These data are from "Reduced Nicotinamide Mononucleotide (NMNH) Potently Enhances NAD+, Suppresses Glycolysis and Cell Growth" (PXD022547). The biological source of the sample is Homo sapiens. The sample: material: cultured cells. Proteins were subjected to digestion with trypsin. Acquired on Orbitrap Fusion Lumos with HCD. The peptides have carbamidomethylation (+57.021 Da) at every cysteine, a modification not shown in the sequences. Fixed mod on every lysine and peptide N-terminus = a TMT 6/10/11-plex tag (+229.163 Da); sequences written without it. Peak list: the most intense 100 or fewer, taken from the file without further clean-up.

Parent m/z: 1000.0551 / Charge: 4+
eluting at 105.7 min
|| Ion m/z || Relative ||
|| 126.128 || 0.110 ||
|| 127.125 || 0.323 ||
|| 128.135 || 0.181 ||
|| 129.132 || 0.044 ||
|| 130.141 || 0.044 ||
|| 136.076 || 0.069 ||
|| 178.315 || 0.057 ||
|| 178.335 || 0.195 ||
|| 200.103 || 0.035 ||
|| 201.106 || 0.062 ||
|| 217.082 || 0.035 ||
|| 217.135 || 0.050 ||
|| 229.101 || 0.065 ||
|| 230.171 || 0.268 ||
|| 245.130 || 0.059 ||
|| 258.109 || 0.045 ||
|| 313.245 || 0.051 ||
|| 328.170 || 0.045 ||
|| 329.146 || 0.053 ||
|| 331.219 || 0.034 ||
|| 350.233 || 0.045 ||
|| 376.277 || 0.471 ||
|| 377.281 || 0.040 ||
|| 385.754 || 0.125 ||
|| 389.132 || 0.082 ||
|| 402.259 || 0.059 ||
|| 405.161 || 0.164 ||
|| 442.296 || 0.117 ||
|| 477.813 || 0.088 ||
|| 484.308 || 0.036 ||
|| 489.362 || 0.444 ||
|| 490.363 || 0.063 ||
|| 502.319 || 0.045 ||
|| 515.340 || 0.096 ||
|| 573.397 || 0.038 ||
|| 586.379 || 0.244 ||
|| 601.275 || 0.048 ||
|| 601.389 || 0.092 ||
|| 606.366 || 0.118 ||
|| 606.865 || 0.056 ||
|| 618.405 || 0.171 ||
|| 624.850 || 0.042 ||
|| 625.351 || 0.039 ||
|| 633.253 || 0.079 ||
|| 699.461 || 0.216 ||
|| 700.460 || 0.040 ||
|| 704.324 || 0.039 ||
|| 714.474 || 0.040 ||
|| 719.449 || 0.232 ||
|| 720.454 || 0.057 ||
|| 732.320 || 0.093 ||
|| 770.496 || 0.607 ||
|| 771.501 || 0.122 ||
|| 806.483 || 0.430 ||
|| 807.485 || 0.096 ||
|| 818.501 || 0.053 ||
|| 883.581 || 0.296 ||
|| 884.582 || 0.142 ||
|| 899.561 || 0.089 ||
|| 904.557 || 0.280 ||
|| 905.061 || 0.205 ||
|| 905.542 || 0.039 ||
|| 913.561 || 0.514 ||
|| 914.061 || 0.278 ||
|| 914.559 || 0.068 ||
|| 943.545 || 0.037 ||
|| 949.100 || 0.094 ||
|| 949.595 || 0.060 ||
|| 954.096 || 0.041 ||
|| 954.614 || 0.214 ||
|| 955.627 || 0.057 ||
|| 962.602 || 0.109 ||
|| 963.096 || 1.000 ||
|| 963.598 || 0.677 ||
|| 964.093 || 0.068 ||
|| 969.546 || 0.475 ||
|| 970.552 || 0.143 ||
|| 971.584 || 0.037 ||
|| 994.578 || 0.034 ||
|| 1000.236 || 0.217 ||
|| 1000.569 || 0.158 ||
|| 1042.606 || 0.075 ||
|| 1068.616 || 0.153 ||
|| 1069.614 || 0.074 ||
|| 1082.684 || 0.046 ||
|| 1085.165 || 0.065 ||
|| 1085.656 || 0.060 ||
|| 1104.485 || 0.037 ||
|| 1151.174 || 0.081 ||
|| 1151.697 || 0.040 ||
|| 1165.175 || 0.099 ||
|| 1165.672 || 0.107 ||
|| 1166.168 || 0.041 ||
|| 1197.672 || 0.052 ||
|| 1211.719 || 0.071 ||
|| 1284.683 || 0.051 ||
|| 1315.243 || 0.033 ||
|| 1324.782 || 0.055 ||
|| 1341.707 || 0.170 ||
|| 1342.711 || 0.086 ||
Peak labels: 376.277 y(1) +K, 489.362 y(2) +I, 618.405 y(3) +E, 719.449 y(4) +T, 806.483 y(5) +S, 969.546 y(6) +Y, 1068.616 y(7) +V, 1197.672 y(8) +E, 1284.683 y(9) +S, 1341.707 y(10) +G, 331.219 b(1) +T, 402.259 b(2) +A, 515.340 b(3) +L, 586.379 b(4) +A, 699.461 b(5) +L, 770.496 b(6) +A, 883.581 b(7) +I, 954.614 b(8) +A, 1082.684 b(9) +Q, 1211.719 b(10) +E, 1324.782 b(11) +L, 913.561 b(14)^2 +GSK, 963.096 b(15)^2 +V, 1085.165 b(17)^2 +PF, 1165.175 b(18)^2 +C, 904.557 b(14)-H2O^2, 954.096 b(15)-H2O^2, 200.103 internal AQ, 201.106 internal PM-CO, 217.082 internal SE, 217.135 internal PF-CO, 229.101 internal PM, 245.130 internal PF, 258.109 internal QE, 328.170 internal PMV, 329.146 internal AQE, 389.132 internal CPM, 405.161 internal PFC, 484.308 internal GSK-H2O, 502.319 internal GSK, 601.389 internal GSKV, 633.253 internal PFCPM, 732.320 internal PFCPMV, 136.076 Imm-Y, 230.171 whole tag, 126.128 reporter, 127.125 reporter, 128.135 reporter, 129.132 reporter, 130.141 reporter, 377.281 y(1) M+1, 490.363 y(2) M+1, 700.460 b(5) M+1, 720.454 y(4) M+1, 771.501 b(6) M+1, 807.485 y(5) M+1, 884.582 b(7) M+1, 905.061 b(14)-H2O^2 M+1, 914.061 b(14)^2 M+1, 914.559 b(14)^2 M+2, 963.598 b(15)^2 M+1, 964.093 b(15)^2 M+2, 970.552 y(6) M+1, 1069.614 y(7) M+1, 1165.672 b(18)^2 M+1, 1166.168 b(18)^2 M+2, 1342.711 y(10) M+1
Peptide candidates:
1. TALALAIAQELGSKVPFCPMVGSEVYSTEIK	near certain, 99%
Formula: C172[13C]12H301N38[15N]3O52S2 | Monoisotopic mass: 3996.1924 Da | Precursor mass error: -0.3 ppm | Intensity explained: 82% | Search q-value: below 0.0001 | From protein: RuvB-like 1 (RUVBL1, Q9Y265) | Residues: 77-107 | Protein's organism: Homo sapiens | Residues the ladder does not order: G12-K14, P16-F17, P19-V21